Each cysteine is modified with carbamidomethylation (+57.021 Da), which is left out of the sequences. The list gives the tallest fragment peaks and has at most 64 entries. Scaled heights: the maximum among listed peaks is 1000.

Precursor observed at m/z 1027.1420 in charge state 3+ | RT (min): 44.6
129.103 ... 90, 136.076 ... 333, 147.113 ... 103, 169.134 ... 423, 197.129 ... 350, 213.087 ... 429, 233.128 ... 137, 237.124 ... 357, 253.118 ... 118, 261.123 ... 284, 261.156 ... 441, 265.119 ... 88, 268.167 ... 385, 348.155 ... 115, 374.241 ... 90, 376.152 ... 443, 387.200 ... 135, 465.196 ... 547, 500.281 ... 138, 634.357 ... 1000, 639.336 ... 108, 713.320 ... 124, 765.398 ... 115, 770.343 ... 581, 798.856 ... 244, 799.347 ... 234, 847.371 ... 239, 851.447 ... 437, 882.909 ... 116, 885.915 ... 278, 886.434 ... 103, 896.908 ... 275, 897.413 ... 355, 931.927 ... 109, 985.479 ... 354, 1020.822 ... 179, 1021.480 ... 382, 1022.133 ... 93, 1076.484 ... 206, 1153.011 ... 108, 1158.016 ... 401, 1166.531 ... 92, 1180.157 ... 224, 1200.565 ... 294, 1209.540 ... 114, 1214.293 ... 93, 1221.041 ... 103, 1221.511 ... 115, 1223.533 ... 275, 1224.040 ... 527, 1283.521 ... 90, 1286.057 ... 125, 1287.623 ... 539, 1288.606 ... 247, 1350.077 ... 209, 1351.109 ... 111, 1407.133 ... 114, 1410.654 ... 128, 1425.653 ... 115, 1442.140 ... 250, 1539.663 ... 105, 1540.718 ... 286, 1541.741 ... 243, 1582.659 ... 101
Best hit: PVALEEHFRDDDDGPVSSQGYMPYLNK
Posterior probability: 0.99
PTMs: none | Chemical formula: C135H199N35O46S | Theoretical neutral mass: 3078.4029 Da | Mass error: +0.4 ppm | Intensity explained: 63% | Observed mass: 3078.404 Da
Marked peaks: y1-18 at 129.103; imm(Y) at 136.076; y1 at 147.113; a2 at 169.134; b2 at 197.129; int. PY-28 at 233.128; int. PY at 261.123; y2 at 261.156; b3 at 268.167; y3 at 374.241; y5 at 634.357; b6 at 639.336; y6 at 765.398; b13^2 at 770.343; b14^2 at 798.856; b15^2 at 847.371; y16^2 at 885.915; b16^2 at 896.908; b16^2 M+1 at 897.413; b17-17^2 at 931.927; y8 at 985.479; p-17^3 at 1021.480; b20^2 at 1076.484; b21^2 at 1158.016; y10 at 1200.565; y21^2 at 1221.041; b22^2 at 1223.533; b22^2 M+1 at 1224.040; y11 at 1287.623; y23^2 at 1350.077; y25^2 at 1442.140; b13 at 1539.663; y14 at 1540.718

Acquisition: Material from Homo sapiens was analysed. Acquired with HCD fragmentation.